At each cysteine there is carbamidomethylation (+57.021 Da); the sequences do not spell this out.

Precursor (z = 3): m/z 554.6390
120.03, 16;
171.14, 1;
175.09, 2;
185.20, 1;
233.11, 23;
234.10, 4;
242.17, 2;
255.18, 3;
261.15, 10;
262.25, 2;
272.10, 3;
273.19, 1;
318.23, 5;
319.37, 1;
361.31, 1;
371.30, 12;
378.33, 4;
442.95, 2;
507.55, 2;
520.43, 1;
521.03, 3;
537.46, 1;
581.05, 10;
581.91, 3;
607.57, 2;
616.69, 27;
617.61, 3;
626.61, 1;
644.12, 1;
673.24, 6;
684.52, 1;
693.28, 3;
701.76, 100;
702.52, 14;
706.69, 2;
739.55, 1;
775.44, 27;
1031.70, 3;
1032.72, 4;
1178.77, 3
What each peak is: 175.09 y1 +R, 272.10 y2 +P, 371.30 y3 +V, 378.33 y6(2+) +LRD, 442.95 y7(2+) +E, 581.05 y9(2+) +FE, 616.69 y10(2+) +A, 673.24 y11(2+) +L, 701.76 y12(2+) +G, 261.15 b2 +LF, 318.23 b3 +G, 255.18 y2-NH3, 233.11 a2, 120.03 immonium F
Match: LFGLAFEELRDVPR
Chance of being right: 99%
Also possible: none close
Chemical formula: C77H120N20O21
Calculated monoisotopic mass: 1660.8937 Da
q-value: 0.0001
Order taken from the database: L1-F2, F6-E7, L9-D11

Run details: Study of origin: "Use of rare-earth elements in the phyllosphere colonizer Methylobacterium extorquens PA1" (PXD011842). The sample under study is from Methylorubrum extorquens PA1. The enzyme used for digestion was trypsin. Fragmentation: HCD; instrument: Orbitrap Fusion. MS2 resolution: low (0.5 m/z tolerance).